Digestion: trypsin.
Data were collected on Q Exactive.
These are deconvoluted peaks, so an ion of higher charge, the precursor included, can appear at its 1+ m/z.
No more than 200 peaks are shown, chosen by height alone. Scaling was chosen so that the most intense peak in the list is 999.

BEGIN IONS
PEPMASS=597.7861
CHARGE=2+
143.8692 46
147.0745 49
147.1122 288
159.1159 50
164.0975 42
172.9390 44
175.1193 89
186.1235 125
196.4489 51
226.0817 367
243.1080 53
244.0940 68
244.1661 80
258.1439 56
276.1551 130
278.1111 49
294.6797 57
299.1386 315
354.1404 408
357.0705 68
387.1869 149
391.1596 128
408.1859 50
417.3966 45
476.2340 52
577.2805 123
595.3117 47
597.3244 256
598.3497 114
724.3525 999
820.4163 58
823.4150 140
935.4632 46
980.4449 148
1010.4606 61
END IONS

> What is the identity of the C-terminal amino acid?
That is lysine (K).

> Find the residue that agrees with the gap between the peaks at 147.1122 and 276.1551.
Delta = 129.0429; match: glutamate (E) (residue mass 129.0426).

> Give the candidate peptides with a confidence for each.
ENQVFTAEEK
Estimated confidence: almost certain, 99%

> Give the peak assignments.
y1 147.1122; y2 276.1551; y4 476.2340; y5 577.2805; y6 724.3525; y7 823.4150; b2 244.0940; y2-H2O 258.1439; y3-H2O 387.1869; b2-H2O 226.0817; b3-H2O 354.1404; int. NQ 243.1080

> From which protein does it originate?
NF-kappa-B-activating protein C-terminal domain-containing protein (let-504, Q966L6), residues 462 to 471.